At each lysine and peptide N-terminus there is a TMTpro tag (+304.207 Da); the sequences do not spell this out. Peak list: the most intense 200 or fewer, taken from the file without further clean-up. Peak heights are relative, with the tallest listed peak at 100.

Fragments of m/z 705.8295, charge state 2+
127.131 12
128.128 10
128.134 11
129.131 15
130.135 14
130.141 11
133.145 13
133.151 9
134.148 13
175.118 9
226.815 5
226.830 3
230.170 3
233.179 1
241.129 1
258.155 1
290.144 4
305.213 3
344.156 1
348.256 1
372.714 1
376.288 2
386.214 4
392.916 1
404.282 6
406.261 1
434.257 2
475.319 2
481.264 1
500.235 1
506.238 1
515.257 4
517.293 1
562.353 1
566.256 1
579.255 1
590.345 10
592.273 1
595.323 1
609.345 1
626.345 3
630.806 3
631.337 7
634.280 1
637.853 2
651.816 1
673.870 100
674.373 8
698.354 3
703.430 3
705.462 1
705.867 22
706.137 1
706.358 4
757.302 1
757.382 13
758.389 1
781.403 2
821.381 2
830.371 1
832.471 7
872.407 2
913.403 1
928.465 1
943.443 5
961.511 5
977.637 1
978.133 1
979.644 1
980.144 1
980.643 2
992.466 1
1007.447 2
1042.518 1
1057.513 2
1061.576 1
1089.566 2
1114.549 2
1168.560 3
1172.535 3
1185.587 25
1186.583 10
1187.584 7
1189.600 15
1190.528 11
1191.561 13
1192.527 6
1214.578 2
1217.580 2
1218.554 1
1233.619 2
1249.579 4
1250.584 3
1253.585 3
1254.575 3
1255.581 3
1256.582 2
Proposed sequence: EM(+15.99)YTFEDR (90%)
Modified residues: oxidation on M2 | Calculated monoisotopic mass: 1409.6458 Da | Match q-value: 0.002 | Order not fixed by the main ion series: Y3-T4
Peak annotations: reporter ion at 127.131 | reporter ion at 128.128 | reporter ion at 128.134 | reporter ion at 129.131 | reporter ion at 130.135 | reporter ion at 130.141 | reporter ion at 133.145 | reporter ion at 133.151 | reporter ion at 134.148 | y1 at 175.118 | y2 at 290.144 | cleaved tag at 305.213 | a1 at 406.261 | b1 at 434.257 | b2-CH4SO at 517.293 | y4 at 566.256 | b4-CH4SO at 781.403 | y6 at 830.371 | y7-CH4SO at 913.403 | b5 at 992.466 | b6-CH4SO at 1057.513 | b7-CH4SO at 1172.535
Likely also present: VADLEEQM(+15.99)R, 2+, precursor 705.86. Ions: b2 at 475.319 | y4 at 579.255 | b3 at 590.345 | b4 at 703.430 | y6 at 821.381 | b5 at 832.471 | b6 at 961.511 | y8 at 1007.447 | b7 at 1089.566

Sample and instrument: Proteolysis was carried out with trypsin. Instrument = Orbitrap Fusion Lumos.